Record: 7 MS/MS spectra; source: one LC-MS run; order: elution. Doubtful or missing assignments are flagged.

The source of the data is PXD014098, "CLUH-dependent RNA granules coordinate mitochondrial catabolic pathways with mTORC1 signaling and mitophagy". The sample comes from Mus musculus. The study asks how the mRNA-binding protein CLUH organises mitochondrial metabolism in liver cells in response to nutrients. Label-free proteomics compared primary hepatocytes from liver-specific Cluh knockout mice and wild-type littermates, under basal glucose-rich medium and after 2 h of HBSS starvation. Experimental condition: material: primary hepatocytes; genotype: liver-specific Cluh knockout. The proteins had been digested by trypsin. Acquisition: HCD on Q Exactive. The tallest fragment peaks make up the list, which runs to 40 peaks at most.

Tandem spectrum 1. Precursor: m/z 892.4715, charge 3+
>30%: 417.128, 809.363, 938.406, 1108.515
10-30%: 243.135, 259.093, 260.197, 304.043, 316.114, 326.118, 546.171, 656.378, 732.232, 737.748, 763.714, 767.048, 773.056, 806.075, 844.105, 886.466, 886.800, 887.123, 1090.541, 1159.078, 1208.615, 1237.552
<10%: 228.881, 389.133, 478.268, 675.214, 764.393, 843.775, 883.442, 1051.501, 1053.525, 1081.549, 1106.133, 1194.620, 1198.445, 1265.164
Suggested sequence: MGFEPLAYRGLETGSREVVSHVIK (0.90)
Molecular formula: C119H191N33O35S
Intensity explained: 24%
Measured neutral mass: 2674.393 Da
Fragment matches:
ion	m/z
y2	260.197
y12²⁺	656.378
b16²⁺	883.442
prec-H2O³⁺	886.466
prec-NH3³⁺	886.800
b20-H2O²⁺	1081.549
b20²⁺	1090.541
y20²⁺	1106.133
b21²⁺	1159.078
b22²⁺	1208.615
b23²⁺	1265.164

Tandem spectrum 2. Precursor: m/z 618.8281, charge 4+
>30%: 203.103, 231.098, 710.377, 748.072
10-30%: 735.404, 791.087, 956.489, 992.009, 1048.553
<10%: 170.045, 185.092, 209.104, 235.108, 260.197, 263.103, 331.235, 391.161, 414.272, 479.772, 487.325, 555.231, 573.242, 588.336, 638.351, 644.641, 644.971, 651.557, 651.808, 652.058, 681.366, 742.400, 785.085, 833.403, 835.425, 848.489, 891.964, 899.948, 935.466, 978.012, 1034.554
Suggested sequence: TEISEMNRNINRLQAEIEALK (0.90)
Molecular formula: C103H178N32O36S
Intensity explained: 61%
Measured neutral mass: 2471.283 Da
Fragment matches:
ion	m/z
a2	203.103
b2	231.098
y2	260.197
y3	331.235
y16³⁺	638.351
b11²⁺	651.808
y17³⁺	681.366
y18³⁺	710.377
y19³⁺	748.072
y20³⁺	791.087

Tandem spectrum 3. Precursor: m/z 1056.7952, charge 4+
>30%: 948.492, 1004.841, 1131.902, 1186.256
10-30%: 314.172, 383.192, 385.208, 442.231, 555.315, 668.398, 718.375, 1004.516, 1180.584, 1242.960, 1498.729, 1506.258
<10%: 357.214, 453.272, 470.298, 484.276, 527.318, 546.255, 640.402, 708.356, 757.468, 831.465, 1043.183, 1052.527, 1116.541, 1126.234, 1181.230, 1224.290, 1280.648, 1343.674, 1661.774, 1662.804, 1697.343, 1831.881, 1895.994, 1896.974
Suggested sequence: AIAELGIYPAVDPLDSTSRIMDPNIVGNEHYDVARGVQK (0.90)
Molecular formula: C185H295N51O60S
Intensity explained: 76%
Measured neutral mass: 4223.152 Da
Fragment matches:
ion	m/z
internal IAE	314.172
y3-NH3	357.214
internal PAVD	383.192
b4	385.208
a6	527.318
b6	555.315
a7	640.402
b7	668.398
y12²⁺	708.356
y7	757.468
b8	831.465
y17²⁺	948.492
y27³⁺	1004.516
y27³⁺ 13C	1004.841
prec-NH3⁴⁺	1052.527
y31³⁺	1131.902
y32³⁺	1186.256
y34³⁺	1242.960
y35³⁺	1280.648
y24²⁺	1343.674
y27²⁺	1506.258
y31²⁺	1697.343

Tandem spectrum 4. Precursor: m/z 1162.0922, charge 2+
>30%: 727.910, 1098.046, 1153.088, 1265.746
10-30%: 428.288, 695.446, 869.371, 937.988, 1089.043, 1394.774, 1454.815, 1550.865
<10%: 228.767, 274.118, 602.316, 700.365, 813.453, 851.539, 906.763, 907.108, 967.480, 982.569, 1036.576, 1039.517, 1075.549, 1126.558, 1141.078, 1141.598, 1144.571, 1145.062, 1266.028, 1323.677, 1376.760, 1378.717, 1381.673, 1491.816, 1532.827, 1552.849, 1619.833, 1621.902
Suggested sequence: YGVEAFSDSLRREISYFGVK (0.45); YGVEAFSDSLRRELSYFGVK (0.45)
Measured neutral mass: 2322.170 Da
Fragment matches, taking the likeliest candidate:
ion	m/z
y6	700.365
y12²⁺	727.910
y7	813.453
b8	869.371
y16²⁺	937.988
b18²⁺	1039.517
b19²⁺	1089.043
prec-H2O²⁺	1153.088
b12	1381.673
y12	1454.815
Another precursor seems to contribute: IVSWSQAGVEPSVMGVGPIPAIK (2+), giving y4 428.288, y7 695.446, y9 851.539, y14 1394.774, y16 1550.865, y17 1621.902

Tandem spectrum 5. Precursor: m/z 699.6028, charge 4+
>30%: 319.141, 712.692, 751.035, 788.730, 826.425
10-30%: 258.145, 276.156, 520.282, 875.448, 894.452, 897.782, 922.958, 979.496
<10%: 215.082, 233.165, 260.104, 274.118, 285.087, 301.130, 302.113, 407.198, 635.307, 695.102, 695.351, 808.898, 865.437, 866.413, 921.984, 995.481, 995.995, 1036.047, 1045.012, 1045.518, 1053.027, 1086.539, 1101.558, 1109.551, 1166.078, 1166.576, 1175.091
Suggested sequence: NGFLLDGFPRTVRQAEMLDDLMEK (0.90)
Molecular formula: C122H195N33O38S2
Intensity explained: 70%
Measured neutral mass: 2794.382 Da
Fragment matches:
ion	m/z
y2-H2O	258.145
y2	276.156
b3-H2O	301.130
b3-NH3	302.113
b3	319.141
y3	407.198
y4	520.282
y5	635.307
prec-H2O⁴⁺	695.102
prec-NH3⁴⁺	695.351
y18³⁺	712.692
y19³⁺	751.035
y20³⁺	788.730
y21³⁺	826.425
y22³⁺	875.448
y23³⁺	894.452

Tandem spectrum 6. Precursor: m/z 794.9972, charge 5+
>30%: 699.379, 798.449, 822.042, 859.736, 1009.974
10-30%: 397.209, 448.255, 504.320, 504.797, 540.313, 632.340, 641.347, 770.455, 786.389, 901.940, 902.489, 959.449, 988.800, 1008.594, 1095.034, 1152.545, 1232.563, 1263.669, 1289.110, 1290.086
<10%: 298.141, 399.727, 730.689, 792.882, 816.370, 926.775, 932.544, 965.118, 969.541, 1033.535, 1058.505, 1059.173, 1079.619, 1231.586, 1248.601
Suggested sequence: TGVRVGEVPLADSILC[+57.0215]DGLTDAFHNYHMGITAENVAK (0.90)
Molecular formula: C172H272N48O56S2
Intensity explained: 78%
Measured neutral mass: 3969.950 Da
Fragment matches:
ion	m/z
internal PLAD	397.209
b8²⁺	399.727
b9²⁺	448.255
b10²⁺	504.797
b11²⁺	540.313
b13-H2O²⁺	632.340
b13²⁺	641.347
b7	699.379
a8	770.455
y14²⁺	792.882
b8	798.449
y22³⁺	822.042
y23³⁺	859.736
y16²⁺	901.940
y9	902.489
y17²⁺	959.449
b10	1008.594
y18²⁺	1009.974
y10	1033.535
y29³⁺	1058.505
b11	1079.619
y20²⁺	1095.034
y21²⁺	1152.545
y22²⁺	1232.563
b13-H2O	1263.669
y23²⁺	1289.110

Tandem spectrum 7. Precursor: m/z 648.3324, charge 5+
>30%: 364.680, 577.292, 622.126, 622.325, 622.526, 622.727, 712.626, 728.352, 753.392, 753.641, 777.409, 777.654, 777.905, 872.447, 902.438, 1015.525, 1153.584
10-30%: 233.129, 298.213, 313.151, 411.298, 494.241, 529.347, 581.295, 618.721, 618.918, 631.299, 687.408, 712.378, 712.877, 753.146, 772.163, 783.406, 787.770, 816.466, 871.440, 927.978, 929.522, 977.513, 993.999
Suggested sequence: MPYTNAVIHEVQRFADIVPTNLPHMTSR (0.60)
Measured neutral mass: 3236.626 Da
Fragment matches:
ion	m/z
internal PTN	313.151
y6²⁺	364.680
y4	494.241
y10²⁺	577.292
y27⁵⁺	622.126
y27⁵⁺ 13C	622.325
y27⁵⁺ 13C2	622.526
y27⁵⁺ 13C3	622.727
y5	631.299
y6	728.352
y20³⁺	783.406
y16²⁺	927.978
y10	1153.584